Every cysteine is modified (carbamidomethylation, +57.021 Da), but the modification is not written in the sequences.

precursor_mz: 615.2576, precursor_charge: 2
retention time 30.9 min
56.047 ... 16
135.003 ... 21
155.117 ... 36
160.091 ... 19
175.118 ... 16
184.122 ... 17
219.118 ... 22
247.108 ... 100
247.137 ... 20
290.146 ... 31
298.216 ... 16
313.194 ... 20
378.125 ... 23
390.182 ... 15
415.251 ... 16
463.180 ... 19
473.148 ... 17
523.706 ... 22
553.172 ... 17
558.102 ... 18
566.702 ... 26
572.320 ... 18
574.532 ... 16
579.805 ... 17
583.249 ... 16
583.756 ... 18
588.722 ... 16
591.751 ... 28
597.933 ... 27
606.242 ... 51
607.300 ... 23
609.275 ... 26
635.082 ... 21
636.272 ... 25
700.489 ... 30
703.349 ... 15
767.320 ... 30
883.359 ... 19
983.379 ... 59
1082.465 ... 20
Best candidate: M[+15.9949]VTDMSGMADR
Est. probability: 99%
Could also be: none in contention
PTMs: oxidation on M1
Calculated monoisotopic mass: 1228.4886 Da
Share of listed intensity explained: 41%
Bond coverage: 6 of 10
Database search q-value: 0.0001
Organism: Haloferax mediterranei
Assigned peaks:
56.047 ... 16 n/a
135.003 ... 21 n/a
155.117 ... 36 n/a
160.091 ... 19 n/a
175.118 ... 16 y1
184.122 ... 17 n/a
219.118 ... 22 a2
247.108 ... 100 b2
247.137 ... 20 n/a
290.146 ... 31 y2
298.216 ... 16 n/a
313.194 ... 20 n/a
378.125 ... 23 n/a
390.182 ... 15 n/a
415.251 ... 16 n/a
463.180 ... 19 b4
473.148 ... 17 n/a
523.706 ... 22 n/a
553.172 ... 17 n/a
558.102 ... 18 n/a
566.702 ... 26 n/a
572.320 ... 18 n/a
574.532 ... 16 n/a
579.805 ... 17 n/a
583.249 ... 16 precursor-CH4SO 2+
583.756 ... 18 precursor-CH4SO 2+ 13C
588.722 ... 16 n/a
591.751 ... 28 n/a
597.933 ... 27 n/a
606.242 ... 51 precursor-H2O 2+
607.300 ... 23 n/a
609.275 ... 26 n/a
635.082 ... 21 n/a
636.272 ... 25 y6
700.489 ... 30 n/a
703.349 ... 15 n/a
767.320 ... 30 y7
883.359 ... 19 n/a
983.379 ... 59 y9
1082.465 ... 20 y10

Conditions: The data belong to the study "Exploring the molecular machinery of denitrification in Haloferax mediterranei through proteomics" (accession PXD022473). The sample originates from Haloferax mediterranei ATCC 33500. Protease: trypsin. Fragmentation was done with CID.